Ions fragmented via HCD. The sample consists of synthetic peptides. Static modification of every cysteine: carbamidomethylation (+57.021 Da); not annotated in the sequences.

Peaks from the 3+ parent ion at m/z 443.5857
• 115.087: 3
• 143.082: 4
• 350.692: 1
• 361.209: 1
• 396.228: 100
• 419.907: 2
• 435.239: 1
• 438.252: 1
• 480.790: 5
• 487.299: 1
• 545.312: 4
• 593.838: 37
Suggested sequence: AAPEFRAVGAALR (fairly confident)
Elemental formula: C59H97N19O16
Theoretical neutral mass: 1327.7361 Da
Mass error: -0.6 ppm
Residues the ladder does not order: F5-V8, G9-R13
Explained peaks:
487.30,y5
480.79,y9^2
545.31,y10^2 +E
593.84,y11^2 +P
396.23,y11^3
419.91,y12^3 +A
143.08,b2 +AA
115.09,a2